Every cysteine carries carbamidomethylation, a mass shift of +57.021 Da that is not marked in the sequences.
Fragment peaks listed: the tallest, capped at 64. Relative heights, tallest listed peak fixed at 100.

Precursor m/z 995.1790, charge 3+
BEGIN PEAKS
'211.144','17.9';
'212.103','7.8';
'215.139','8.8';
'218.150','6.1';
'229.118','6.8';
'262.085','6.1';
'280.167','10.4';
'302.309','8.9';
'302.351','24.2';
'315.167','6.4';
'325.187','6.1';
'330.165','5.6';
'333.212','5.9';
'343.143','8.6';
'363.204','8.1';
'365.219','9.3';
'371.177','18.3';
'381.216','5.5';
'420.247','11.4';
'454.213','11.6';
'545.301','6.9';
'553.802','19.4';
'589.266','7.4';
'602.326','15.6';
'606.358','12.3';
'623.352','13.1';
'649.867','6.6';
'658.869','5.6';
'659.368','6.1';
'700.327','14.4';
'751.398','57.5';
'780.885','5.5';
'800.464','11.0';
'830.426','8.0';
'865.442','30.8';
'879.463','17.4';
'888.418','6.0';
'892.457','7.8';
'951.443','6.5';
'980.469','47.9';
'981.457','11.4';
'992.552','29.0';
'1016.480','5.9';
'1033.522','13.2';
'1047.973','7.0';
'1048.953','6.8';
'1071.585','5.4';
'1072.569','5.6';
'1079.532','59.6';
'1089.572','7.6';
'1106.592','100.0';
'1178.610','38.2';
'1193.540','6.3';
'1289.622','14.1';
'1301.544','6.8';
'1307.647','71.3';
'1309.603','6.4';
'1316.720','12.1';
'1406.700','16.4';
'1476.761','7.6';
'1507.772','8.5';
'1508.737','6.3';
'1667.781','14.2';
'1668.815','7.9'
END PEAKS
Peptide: TIASHIQQLNPLCTVEVVDNPSFSSVK (0.99)
Modifications: only the fixed ones
Molecular formula: C130H211N35O43S
Monoisotopic mass: 2982.5121 Da
Mass error: +1.0 ppm
Cleavages seen: 17 of 26
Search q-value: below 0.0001
Neutral mass: 2982.515 Da
Peak annotations: 211.144: internal PL; 212.103: internal NP; 215.139: b2; 229.118: internal VE; 262.085: internal CT; 325.187: internal LNP; 330.165: internal TVE; 333.212: y3; 371.177: internal PLC; 420.247: y4; 553.802: b10²⁺; 602.326: b11²⁺; 623.352: b6; 649.867: b12-H2O²⁺; 658.869: b12²⁺; 659.368: b12²⁺ 13C; 751.398: b7; 780.885: b14-NH3²⁺; 830.426: b15-NH3²⁺; 865.442: y8; 879.463: b8; 980.469: y9; 992.552: b9; 1079.532: y10; 1089.572: b10-NH3; 1106.592: b10; 1178.610: y11; 1289.622: y12-H2O; 1307.647: y12; 1316.720: b12; 1406.700: y13; 1476.761: b13; 1507.772: y14; 1667.781: y15

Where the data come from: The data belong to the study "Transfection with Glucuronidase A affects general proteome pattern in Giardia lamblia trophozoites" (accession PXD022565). Taxon: Giardia duodenalis assemblage B. Sample conditions: strain: WBC6; material: trophozoites; genotype: wild type (untransfected); medium: modified TYI-S-33. The protease here was trypsin. The mass spectrometer used was Q Exactive HF, with HCD as the fragmentation method.